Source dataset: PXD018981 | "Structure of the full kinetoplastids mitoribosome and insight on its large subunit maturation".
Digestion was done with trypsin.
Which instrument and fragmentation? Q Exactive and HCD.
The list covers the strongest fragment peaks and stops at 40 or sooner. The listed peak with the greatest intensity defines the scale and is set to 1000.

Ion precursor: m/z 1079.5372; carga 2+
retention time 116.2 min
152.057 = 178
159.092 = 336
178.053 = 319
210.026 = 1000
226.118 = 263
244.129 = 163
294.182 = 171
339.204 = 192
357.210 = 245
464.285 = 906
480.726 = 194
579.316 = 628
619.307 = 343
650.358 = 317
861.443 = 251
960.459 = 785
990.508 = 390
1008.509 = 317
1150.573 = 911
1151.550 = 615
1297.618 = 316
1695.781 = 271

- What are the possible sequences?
  DKIFDNKFPGC(cam)SVAN(deam)GLFK (high)

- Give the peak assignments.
  226.118 = b2-H2O+; 244.129 = b2+; 294.182 = y2+; 339.204 = b3-H2O+; 357.210 = b3+; 464.285 = y4+; 579.316 = y5+; 619.307 = b5+; 650.358 = y6+; 861.443 = b7+; 990.508 = b8-H2O+; 1008.509 = b8+; 1297.618 = y12+

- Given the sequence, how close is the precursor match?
  The theoretical value, m/z 1079.5355, yields a relative error of +1.6 ppm.